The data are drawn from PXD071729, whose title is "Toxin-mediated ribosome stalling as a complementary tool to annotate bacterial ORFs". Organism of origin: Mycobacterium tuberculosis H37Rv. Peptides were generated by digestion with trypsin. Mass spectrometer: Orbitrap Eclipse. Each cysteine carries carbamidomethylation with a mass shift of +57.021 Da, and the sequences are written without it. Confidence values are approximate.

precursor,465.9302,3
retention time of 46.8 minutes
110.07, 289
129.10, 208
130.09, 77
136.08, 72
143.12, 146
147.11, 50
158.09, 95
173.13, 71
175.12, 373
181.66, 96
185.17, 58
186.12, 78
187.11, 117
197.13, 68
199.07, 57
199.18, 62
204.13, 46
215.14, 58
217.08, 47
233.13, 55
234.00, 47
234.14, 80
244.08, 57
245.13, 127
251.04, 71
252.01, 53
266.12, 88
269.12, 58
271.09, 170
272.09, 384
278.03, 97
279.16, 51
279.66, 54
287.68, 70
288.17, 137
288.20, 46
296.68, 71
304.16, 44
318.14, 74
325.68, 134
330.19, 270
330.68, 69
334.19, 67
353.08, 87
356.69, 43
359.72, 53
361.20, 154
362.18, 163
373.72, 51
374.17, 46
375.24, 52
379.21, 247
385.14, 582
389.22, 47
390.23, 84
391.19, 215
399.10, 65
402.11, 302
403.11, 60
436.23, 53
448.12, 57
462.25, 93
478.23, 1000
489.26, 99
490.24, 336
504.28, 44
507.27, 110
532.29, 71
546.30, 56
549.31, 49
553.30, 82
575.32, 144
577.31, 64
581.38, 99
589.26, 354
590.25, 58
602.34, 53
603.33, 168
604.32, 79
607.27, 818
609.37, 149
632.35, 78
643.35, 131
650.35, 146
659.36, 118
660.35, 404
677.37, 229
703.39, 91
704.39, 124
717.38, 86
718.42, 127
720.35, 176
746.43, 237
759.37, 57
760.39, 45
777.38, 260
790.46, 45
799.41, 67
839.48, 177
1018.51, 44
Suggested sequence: ELRPLHPYGVSK
Confidence: 90%
Other contenders: -
Formula: C64H102N18O17; Theoretical neutral mass: 1394.7670 Da; From protein: Possible GDP-mannose 4,6-dehydratase Gca (GDP-D-mannose dehydratase) (gca, O53634); Protein's organism: Mycobacterium tuberculosis
Fragment annotation: 110.07 is imm. H, 746.43 is b6, 129.10 is y1-H2O, 609.37 is b5, 650.35 is y6, 325.68 is y6^2, 187.11 is y4-NH3^2, 581.38 is a5, 390.23 is y4, 553.30 is y5, 234.14 is y2, 130.09 is y1-NH3, 136.08 is imm. Y, 532.29 is b9^2, 215.14 is a2, 373.72 is b6^2, 147.11 is y1
Likely also present: QLHQLGLESSER, 3+, precursor 466.24. Ions: 175.12 is y1, 304.16 is y2, 379.21 is b3, 391.19 is y3, 478.23 is y4, 507.27 is b4, 607.27 is y5, 677.37 is b6, 720.35 is y6, 777.38 is y7, 790.46 is b7, 1018.51 is y9